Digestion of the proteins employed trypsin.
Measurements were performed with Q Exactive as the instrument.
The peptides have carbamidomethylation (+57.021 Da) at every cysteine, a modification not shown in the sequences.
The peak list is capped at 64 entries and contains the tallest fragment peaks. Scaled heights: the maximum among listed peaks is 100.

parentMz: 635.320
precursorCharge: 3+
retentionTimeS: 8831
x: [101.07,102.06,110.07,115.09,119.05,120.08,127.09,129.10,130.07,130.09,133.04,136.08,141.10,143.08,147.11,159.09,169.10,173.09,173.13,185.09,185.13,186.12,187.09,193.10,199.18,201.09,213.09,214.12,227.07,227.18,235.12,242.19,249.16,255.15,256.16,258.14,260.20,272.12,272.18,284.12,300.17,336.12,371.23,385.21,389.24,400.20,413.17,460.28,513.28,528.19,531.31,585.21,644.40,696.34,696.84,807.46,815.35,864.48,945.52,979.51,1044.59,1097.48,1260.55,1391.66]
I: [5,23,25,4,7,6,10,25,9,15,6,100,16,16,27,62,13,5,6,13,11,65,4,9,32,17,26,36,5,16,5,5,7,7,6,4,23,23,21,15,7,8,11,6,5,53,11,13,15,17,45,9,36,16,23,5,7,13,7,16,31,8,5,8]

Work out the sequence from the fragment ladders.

Precursor m/z = 635.320, charge = 3+, neutral mass = 1902.938 Da.

With water plus a proton (19.018) as the starting point, the y ladder from the C-terminus reads:
y1 147.11: +128.09 = K
y2 260.20: +113.09 = L/I
y3 389.24: +129.04 = E
y4 460.28: +71.04 = A
y5 531.31: +71.03 = A
y6 644.40: +113.09 = L/I
y7 807.46: +163.06 = Y
y8 864.48: +57.02 = G
y9 979.51: +115.03 = D
y ion 1391.66: +412.15 = an unread stretch
From the final y ion to the full peptide (MH+): 512.29 = an unread stretch

b ions: N-terminus first, starting mass one proton (1.007):
b2 214.12: +213.11 = tentatively G + R, or N + V, order unknown
b3 400.20: +186.08 = W
b4 513.28: +113.08 = L/I
b ion 1097.48: +584.20 = an unread stretch
b ion 1260.55: +163.07 = Y

From these steps alone: [gap 213.11]WL[gap 412.15]DGYLAAELK. Read L as L or I.

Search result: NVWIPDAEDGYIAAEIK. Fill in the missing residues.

NV weighs 213.111, for the gap of 213.11.
PDAE weighs 412.159, for the gap of 412.15.
The whole peptide comes to 1902.936 Da, against 1902.938 measured.

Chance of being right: 99%
Matched peaks:
* 102.06 = imm(E)
* 115.09 = internal-AA-CO
* 129.10 = y1-H2O
* 130.09 = y1-NH3
* 136.08 = imm(Y)
* 143.08 = internal-AA
* 147.11 = y1
* 159.09 = imm(W)
* 173.09 = internal-AE-CO
* 185.09 = internal-PD-CO
* 185.13 = internal-IA
* 186.12 = a2
* 201.09 = internal-AE
* 213.09 = internal-PD
* 214.12 = b2
* 242.19 = y2-H2O
* 256.16 = internal-IAA
* 260.20 = y2
* 272.12 = internal-AAE
* 272.18 = internal-WI-CO
* 284.12 = internal-PDA
* 300.17 = internal-WI
* 336.12 = internal-DGY
* 371.23 = y3-H2O
* 385.21 = internal-IAAE
* 389.24 = y3
* 400.20 = b3
* 413.17 = internal-PDAE
* 460.28 = y4
* 513.28 = b4
* 528.19 = internal-PDAED
* 531.31 = y5
* 585.21 = internal-PDAEDG
* 644.40 = y6
* 696.34 = y13++
* 696.84 = y13++ M+1
* 807.46 = y7
* 864.48 = y8
* 979.51 = y9
* 1097.48 = b10
* 1260.55 = b11
* 1391.66 = y13